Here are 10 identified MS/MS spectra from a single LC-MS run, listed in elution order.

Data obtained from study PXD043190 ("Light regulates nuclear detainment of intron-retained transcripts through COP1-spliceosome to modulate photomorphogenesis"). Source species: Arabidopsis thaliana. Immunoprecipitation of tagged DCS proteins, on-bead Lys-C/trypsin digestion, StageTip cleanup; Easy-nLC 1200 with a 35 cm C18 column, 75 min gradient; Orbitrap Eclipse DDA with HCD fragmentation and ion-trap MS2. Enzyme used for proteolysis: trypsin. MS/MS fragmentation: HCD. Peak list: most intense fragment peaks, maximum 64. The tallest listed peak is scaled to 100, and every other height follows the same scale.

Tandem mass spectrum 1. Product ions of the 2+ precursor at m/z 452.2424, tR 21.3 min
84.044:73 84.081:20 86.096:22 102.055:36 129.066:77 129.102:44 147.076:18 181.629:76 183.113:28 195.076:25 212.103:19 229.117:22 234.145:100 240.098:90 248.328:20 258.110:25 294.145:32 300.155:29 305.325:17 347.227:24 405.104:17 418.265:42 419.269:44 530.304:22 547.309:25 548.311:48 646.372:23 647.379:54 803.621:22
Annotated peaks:
* 234.15 = y2
* 240.10 = b2-H2O
* 84.04 = E-H2O immonium
* 129.10 = y1-H2O
* 418.27 = y4
* 102.06 = a1
* 300.16 = internal VEA
* 258.11 = b2
* 547.31 = y5
* 347.23 = y3
* 646.37 = y6
* 86.10 = L/I immonium
* 84.08 = K-NH3 immonium
Best hit: EQVEALSK (prob. 99%)
Formula: C38H66N10O15
Calculated mass: 902.4709 Da
Mass error: -0.7 ppm
Backbone bonds with an ion: 5 of 7

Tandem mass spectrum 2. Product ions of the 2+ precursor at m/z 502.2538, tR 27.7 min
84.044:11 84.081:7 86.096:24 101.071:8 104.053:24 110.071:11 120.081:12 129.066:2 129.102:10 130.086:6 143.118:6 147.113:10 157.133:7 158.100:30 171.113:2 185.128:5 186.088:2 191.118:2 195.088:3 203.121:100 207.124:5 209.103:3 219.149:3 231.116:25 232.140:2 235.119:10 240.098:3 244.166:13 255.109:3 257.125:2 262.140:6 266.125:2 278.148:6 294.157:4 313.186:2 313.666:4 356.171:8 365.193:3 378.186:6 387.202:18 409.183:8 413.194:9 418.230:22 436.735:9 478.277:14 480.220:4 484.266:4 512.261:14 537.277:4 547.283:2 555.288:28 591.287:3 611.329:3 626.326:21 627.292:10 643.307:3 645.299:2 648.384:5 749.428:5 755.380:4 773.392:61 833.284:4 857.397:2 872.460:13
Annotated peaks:
* 203.12 = a2
* 773.39 = y7
* 555.29 = y5
* 231.12 = b2
* 104.05 = M immonium
* 418.23 = y4
* 626.33 = y6
* 387.20 = y7++
* 872.46 = y8
* 120.08 = F immonium
* 110.07 = H immonium
* 129.10 = y1-H2O
* 147.11 = y1
* 436.74 = y8++
* 413.19 = internal FAHG
* 409.18 = internal HGVD
* 356.17 = internal FAH
* 84.08 = K-NH3 immonium
* 262.14 = y2
* 378.19 = b3
* 278.15 = y5++
* 130.09 = y1-NH3
* 294.16 = internal HGV
* 755.38 = y7-H2O
* 537.28 = y5-H2O
* 313.67 = y6++
* 195.09 = internal HG
* 365.19 = internal AHGV
* 209.10 = internal AH
* 643.31 = b6
* 266.13 = internal AHG
* 857.40 = b8
Best hit: MVFAHGVDK (prob. 99%)
Formula: C45H70N12O12S
Calculated mass: 1002.4957 Da
Mass error: -2.6 ppm
Backbone bonds with an ion: 8 of 8

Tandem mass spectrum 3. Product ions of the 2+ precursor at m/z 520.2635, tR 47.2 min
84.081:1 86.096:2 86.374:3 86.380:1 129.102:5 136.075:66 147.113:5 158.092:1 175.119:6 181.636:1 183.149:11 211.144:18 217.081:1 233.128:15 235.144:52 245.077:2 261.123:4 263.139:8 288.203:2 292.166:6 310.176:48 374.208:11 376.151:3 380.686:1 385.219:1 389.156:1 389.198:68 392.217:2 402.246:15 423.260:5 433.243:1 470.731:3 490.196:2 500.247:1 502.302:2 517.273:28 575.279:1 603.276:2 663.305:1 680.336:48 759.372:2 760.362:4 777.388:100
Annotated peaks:
* 777.39 = y6
* 389.20 = y6++
* 136.08 = Y immonium
* 235.14 = a2
* 680.34 = y5
* 517.27 = y4
* 233.13 = internal YP-CO
* 402.25 = y3
* 263.14 = b2
* 175.12 = y1
* 261.12 = internal YP
* 760.36 = y6-NH3
* 376.15 = internal PYD
* 470.73 = y7++
* 603.28 = internal PYDNL
* 490.20 = internal PYDN
* 288.20 = y2
* 86.10 = L/I immonium
* 759.37 = y6-H2O
* 380.69 = y6-NH3++
* 500.25 = y4-NH3
* 663.31 = y5-NH3
* 385.22 = y3-NH3
* 158.09 = y1-NH3
Best hit: VYPYDNLR (prob. 99%)
Formula: C48H70N12O14
Calculated mass: 1038.5134 Da
Mass error: -1.0 ppm
Backbone bonds with an ion: 7 of 7

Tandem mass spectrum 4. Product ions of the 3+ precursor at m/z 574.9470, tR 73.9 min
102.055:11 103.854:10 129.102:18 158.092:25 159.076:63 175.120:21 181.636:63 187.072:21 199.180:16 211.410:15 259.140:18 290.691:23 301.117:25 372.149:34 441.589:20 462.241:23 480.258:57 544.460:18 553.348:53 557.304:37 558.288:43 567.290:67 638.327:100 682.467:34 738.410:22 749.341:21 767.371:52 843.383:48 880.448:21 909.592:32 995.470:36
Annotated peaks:
* 638.33 = y6
* 567.29 = y5
* 159.08 = a2
* 480.26 = y4
* 767.37 = y7
* 843.38 = b8
* 995.47 = y9
* 372.15 = b4
* 301.12 = b3
* 158.09 = y1-NH3
* 462.24 = y4-H2O
* 880.45 = y8
* 175.12 = y1
* 187.07 = b2
* 259.14 = y2-NH3
* 102.06 = E immonium
Best hit: DANALDKDLEASGFTR (prob. 99%)
Formula: C72H115N21O28
Calculated mass: 1721.8220 Da
Mass error: -1.7 ppm
Backbone bonds with an ion: 10 of 15

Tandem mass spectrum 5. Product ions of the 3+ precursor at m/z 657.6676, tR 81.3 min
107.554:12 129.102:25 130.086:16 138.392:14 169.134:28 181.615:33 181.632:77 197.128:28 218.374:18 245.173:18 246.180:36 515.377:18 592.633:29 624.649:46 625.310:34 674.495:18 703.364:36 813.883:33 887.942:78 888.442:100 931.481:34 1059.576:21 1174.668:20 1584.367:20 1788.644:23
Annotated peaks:
* 888.44 = y16++ iso1
* 887.94 = y16++
* 624.65 = y17+++
* 703.36 = y6
* 246.18 = y2
* 931.48 = y8
* 169.13 = a2
* 197.13 = b2
* 129.10 = y1-H2O
* 1059.58 = y9
* 130.09 = y1-NH3
Best hit: VPPDSTDSLKDIVENDVK (prob. 90%)
Formula: C84H139N21O33
Calculated mass: 1969.9844 Da
Mass error: -1.7 ppm
Backbone bonds with an ion: 6 of 17
From protein: Monothiol glutaredoxin-S15, mitochondrial (GRXS15, Q8LBK6)

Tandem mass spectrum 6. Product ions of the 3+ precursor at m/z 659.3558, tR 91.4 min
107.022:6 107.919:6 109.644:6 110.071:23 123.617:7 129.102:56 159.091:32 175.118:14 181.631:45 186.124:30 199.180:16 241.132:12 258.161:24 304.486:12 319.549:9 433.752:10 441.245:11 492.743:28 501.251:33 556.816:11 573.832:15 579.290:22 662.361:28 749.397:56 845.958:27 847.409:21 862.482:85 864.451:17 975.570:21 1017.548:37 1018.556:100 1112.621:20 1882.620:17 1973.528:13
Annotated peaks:
* 862.48 = y7
* 749.40 = y6
* 501.25 = b8++
* 159.09 = W immonium
* 662.36 = y5
* 492.74 = b8-NH3++
* 845.96 = y14++
* 258.16 = a2
* 110.07 = H immonium
* 847.41 = b7-NH3
* 975.57 = y8
* 1112.62 = y9
* 864.45 = b7
* 175.12 = y1
* 556.82 = y9++
Best hit: WVDNHLVHLLSPNIYR (prob. 90%)
Formula: C92H138N26O23
Calculated mass: 1975.0428 Da
Mass error: +1.4 ppm
Backbone bonds with an ion: 7 of 15

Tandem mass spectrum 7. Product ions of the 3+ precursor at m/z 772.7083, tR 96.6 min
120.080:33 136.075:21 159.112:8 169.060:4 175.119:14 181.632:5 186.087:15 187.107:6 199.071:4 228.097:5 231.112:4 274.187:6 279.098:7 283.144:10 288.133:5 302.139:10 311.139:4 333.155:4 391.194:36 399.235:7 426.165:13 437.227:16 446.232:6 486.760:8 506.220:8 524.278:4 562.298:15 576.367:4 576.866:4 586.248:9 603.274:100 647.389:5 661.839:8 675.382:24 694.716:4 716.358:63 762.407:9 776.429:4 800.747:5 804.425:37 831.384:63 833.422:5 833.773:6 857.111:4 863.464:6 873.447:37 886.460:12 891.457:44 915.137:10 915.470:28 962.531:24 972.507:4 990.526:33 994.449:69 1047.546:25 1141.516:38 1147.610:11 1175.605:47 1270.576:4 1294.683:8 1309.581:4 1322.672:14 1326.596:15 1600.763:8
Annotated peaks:
* 603.27 = y5
* 994.45 = y8
* 831.38 = y7
* 716.36 = y6
* 1175.61 = b10
* 891.46 = b7
* 1141.52 = y9
* 804.43 = b6
* 873.45 = b7-H2O
* 391.19 = y3
* 120.08 = F immonium
* 990.53 = b8
* 1047.55 = b9
* 675.38 = b5
* 962.53 = a8
* 136.08 = Y immonium
* 437.23 = b7-H2O++
* 562.30 = b4
* 1326.60 = y11
* 186.09 = internal GQ
* 175.12 = y1
* 1322.67 = b11
* 426.17 = internal FYD
* 1147.61 = a10
* 283.14 = internal FY-CO
* 302.14 = y5++
* 586.25 = y5-NH3
* 506.22 = y4
* 486.76 = b8-H2O++
* 1600.76 = b13
* 159.11 = internal SV-CO
* 661.84 = b11++
* 1294.68 = a11
* 279.10 = internal YD
* 399.24 = b3
* 446.23 = b7++
* 187.11 = internal SV
* 863.46 = a7
* 647.39 = a5
* 333.16 = internal GQF
* 776.43 = a6
* 972.51 = b8-H2O
* 311.14 = internal FY
* 524.28 = b9++
Best hit: RLEYLESVGQFYDLPDSER (prob. 99%)
Formula: C103H154N26O35
Calculated mass: 2315.1070 Da
Mass error: -1.7 ppm
Backbone bonds with an ion: 15 of 18
From protein: (thale cress) hypothetical protein (At2g30710, A0A178VNP5)

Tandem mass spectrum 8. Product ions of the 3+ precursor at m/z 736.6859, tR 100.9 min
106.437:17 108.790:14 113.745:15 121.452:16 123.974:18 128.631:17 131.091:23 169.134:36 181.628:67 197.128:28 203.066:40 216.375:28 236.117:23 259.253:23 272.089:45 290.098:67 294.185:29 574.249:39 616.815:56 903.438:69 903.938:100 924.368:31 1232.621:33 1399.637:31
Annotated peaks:
* 903.94 = y16++ iso1
* 903.44 = y16++
* 290.10 = b3
* 616.82 = y11++
* 272.09 = b3-H2O
* 203.07 = b2
* 574.25 = internal PVFDD
* 1232.62 = y11
* 294.19 = y2
Best hit: SDSLPVFDDPGRDGDDLLFK (prob. 90%)
Formula: C97H146N24O35
Calculated mass: 2207.0382 Da
Mass error: -1.1 ppm
Backbone bonds with an ion: 5 of 19

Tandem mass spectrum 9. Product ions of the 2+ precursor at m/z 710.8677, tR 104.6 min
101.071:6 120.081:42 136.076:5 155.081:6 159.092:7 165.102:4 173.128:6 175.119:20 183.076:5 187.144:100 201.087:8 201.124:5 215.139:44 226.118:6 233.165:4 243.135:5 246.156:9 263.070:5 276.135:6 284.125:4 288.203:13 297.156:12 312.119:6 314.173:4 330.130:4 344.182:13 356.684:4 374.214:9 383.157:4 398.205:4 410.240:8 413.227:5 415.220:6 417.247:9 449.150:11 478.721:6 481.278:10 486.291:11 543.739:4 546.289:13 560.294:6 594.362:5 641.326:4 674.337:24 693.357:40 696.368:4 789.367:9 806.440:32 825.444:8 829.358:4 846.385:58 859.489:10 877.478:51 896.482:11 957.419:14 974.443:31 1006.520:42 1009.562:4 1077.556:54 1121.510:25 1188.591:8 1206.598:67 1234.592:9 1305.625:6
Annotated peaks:
* 187.14 = a2
* 1206.60 = y10
* 1077.56 = y9
* 877.48 = y7
* 215.14 = b2
* 120.08 = F immonium
* 1006.52 = y8
* 693.36 = y5
* 806.44 = y6
* 175.12 = y1
* 546.29 = y4
* 344.18 = b3
* 288.20 = y2
* 417.25 = y3
* 201.09 = internal EA
* 1188.59 = y10-H2O
* 312.12 = internal EAE-H2O
* 415.22 = b4
* 243.14 = internal LE
* 183.08 = internal EA-H2O
* 330.13 = internal EAE
* 314.17 = internal LEA
Best hit: TLEAEALFEELR (prob. 99%)
Formula: C63H101N15O22
Calculated mass: 1419.7246 Da
Mass error: -2.6 ppm
Backbone bonds with an ion: 10 of 11

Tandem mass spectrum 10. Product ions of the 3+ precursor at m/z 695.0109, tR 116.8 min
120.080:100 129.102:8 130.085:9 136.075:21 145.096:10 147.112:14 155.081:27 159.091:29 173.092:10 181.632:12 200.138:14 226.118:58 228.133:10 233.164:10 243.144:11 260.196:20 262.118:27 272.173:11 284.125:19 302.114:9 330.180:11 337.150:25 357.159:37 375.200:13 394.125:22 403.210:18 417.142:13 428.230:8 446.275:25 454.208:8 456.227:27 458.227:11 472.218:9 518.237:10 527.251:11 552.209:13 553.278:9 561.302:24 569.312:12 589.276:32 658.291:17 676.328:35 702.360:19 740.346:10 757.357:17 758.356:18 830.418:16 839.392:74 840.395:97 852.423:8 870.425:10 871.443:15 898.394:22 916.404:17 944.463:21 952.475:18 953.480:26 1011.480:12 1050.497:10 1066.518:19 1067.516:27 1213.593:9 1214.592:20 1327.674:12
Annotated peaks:
* 120.08 = F immonium
* 839.39 = y6
* 357.16 = internal PQM
* 676.33 = y5
* 159.09 = W immonium
* 456.23 = internal PQMV
* 155.08 = b2-H2O
* 446.28 = y3
* 561.30 = y4
* 394.13 = internal YDD
* 136.08 = Y immonium
* 260.20 = y2
* 1066.52 = y8
* 284.13 = b3-H2O
* 952.48 = y7
* 757.36 = b7
* 658.29 = b6
* 147.11 = y1
* 417.14 = internal DDW
* 375.20 = internal LFN
* 569.31 = internal PQMVL
* 145.10 = a2
* 173.09 = b2
* 1213.59 = y9
* 130.09 = y1-NH3
* 129.10 = y1-H2O
* 852.42 = b8-H2O
Best hit: ATEPQMVLFNIYDDWLK (prob. 99%)
Formula: C97H143N21O28S
Calculated mass: 2082.0132 Da
Mass error: -1.1 ppm
Backbone bonds with an ion: 12 of 16